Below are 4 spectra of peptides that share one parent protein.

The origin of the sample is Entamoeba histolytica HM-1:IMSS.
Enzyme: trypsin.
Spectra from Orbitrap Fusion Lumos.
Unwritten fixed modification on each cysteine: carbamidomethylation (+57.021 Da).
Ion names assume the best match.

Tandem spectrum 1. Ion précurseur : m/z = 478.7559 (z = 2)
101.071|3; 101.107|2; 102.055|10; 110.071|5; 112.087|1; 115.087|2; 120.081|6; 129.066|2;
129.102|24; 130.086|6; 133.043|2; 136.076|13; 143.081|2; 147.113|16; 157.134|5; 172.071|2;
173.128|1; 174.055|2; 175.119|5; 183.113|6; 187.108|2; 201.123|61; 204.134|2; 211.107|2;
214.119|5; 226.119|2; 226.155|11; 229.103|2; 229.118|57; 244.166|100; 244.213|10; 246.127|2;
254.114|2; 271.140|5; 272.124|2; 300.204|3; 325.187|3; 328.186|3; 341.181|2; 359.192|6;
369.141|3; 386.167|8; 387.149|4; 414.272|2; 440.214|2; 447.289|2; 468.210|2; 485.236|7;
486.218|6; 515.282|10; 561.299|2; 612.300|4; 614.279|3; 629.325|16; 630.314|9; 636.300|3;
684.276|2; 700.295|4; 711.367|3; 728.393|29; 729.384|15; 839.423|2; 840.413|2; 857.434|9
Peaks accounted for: 244.166 y2, 201.123 a2, 229.118 b2, 728.393 y7, 129.102 y1-H2O, 629.325 y6, 147.113 y1, 226.155 y2-H2O, 102.055 imm(E), 515.282 y5, 857.434 y8, 386.167 int(NGVD), 359.192 y3, 130.086 y1-NH3, 214.119 int(VN), 271.140 int(VNG), 612.300 y6-NH3, 328.186 b3, 711.367 y7-NH3, 272.124 int(GVD), 840.413 y8-NH3, 341.181 y3-H2O, 101.107 imm(K), 839.423 y8-H2O, 211.107 b2-H2O, 172.071 int(NG)
Candidate sequences:
#1 VEVNGVDPK, secure

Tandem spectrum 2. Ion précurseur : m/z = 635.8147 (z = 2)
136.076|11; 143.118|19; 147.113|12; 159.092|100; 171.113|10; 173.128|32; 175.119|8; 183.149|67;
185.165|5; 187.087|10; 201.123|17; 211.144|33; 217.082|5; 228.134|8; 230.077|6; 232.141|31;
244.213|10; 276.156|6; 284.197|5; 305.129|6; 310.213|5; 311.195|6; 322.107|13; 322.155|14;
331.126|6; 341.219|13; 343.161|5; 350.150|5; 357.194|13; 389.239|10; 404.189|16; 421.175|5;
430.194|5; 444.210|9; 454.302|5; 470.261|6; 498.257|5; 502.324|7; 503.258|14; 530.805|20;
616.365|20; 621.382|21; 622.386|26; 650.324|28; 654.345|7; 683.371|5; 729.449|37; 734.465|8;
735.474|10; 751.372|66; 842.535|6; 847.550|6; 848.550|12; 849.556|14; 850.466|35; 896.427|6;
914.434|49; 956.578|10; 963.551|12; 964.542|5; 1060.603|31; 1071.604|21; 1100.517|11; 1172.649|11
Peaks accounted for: 159.092 imm(W), 751.372 y7, 914.434 y8, 232.141 y2, 650.324 y6, 143.118 a2, 404.189 y4, 503.258 y5, 357.194 b3, 1100.517 y9, 136.076 imm(Y), 171.113 b2, 175.119 y1, 896.427 y8-H2O, 230.077 int(GDG)
Candidate sequences:
#1 GLWYTFVGDGR, secure
Probable second peptide in the scan: VTDNIINLLEK [z=2] - 147.113 y1, 201.123 b2, 276.156 y2, 389.239 y3, 430.194 b4, 502.324 y4, 616.365 y5, 729.449 y6, 842.535 y7, 956.578 y8, 1071.604 y9, 1172.649 y10

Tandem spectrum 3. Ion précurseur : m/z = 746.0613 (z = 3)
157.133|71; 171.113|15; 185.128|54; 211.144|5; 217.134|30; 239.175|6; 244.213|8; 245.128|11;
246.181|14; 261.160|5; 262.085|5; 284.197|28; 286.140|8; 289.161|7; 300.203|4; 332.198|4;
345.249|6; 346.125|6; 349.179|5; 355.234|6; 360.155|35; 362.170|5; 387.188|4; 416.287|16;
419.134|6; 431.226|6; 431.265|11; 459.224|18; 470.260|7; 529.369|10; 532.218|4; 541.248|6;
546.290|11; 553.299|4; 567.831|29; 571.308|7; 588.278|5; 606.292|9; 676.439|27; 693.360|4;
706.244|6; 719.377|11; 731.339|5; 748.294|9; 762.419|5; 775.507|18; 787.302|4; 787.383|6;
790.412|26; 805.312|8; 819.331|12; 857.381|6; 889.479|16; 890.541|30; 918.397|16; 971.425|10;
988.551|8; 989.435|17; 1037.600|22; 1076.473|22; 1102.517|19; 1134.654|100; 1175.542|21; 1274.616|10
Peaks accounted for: 1134.654 y10, 157.133 a2, 185.128 b2, 360.155 int(PFD), 217.134 int(PF-CO), 890.541 y8, 567.831 y10++, 284.197 b3, 676.439 y6, 1037.600 y9, 1102.517 b11, 459.224 int(PFDV), 775.507 y7, 989.435 b10, 416.287 y4, 246.181 y2, 245.128 int(PF), 719.377 int(PFDVFL), 431.265 int(VFLA), 971.425 b10-H2O, 529.369 y5, 606.292 int(PFDVF), 286.140 int(VAD), 470.260 b5, 571.308 b6, 419.134 int(CGSN), 345.249 y3, 355.234 b4, 857.381 b9-H2O, 262.085 int(TC), 211.144 int(LP), 731.339 b7, 362.170 int(FDV), 261.160 int(FL), 553.299 b6-H2O, 387.188 int(VADT), 332.198 int(FLA)
Candidate sequences:
#1 AIVADTCGSNLPFDVFLAVVK, secure
Probable second peptide in the scan: GILGYTEDLVVSSDFVHDNR [z=3] - 171.113 b2, 289.161 y2, 541.248 y4, 787.383 y6, 1076.473 y9, 1175.542 y10, 1274.616 y11

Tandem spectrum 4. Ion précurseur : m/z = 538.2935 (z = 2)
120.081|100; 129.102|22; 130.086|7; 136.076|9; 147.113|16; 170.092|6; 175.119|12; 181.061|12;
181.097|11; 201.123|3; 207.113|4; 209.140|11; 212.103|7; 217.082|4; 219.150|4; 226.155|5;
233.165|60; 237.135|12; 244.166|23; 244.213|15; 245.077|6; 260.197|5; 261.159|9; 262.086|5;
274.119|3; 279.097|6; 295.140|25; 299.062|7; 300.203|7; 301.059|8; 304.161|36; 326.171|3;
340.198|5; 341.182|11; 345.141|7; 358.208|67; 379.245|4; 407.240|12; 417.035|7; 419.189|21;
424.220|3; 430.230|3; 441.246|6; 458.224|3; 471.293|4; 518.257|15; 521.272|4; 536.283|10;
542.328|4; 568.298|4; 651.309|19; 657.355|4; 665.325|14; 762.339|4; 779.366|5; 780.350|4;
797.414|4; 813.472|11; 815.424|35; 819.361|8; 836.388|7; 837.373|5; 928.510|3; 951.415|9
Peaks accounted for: 120.081 imm(F), 358.208 y3, 233.165 a2, 815.424 b8, 129.102 y1-H2O, 147.113 y1, 341.182 y3-NH3, 261.159 b2, 130.086 y1-NH3, 345.141 int(GTDA), 212.103 int(PN), 340.198 y3-H2O, 657.355 y6, 797.414 b8-H2O, 542.328 y5, 471.293 y4, 217.082 int(TD), 928.510 y9
Candidate sequences:
#1 FIGTDALPNK, secure
Probable second peptide in the scan: HVGLEDEGNFVDER [z=3] - 175.119 y1, 237.135 b2, 304.161 y2, 407.240 b4, 419.189 y3, 518.257 y4, 536.283 b5, 651.309 b6, 665.325 y5, 779.366 y6, 780.350 b7, 836.388 y7, 837.373 b8, 951.415 b9

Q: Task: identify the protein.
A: Uncharacterized protein (EHI_178470, C4LUR3).

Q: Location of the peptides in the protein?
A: GLWYTFVGDGR (192-202), AIVADTCGSNLPFDVFLAVVK (203-223), FIGTDALPNK (459-468), VEVNGVDPK (779-787).

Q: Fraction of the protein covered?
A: That is 51 of 895 residues, so 6%.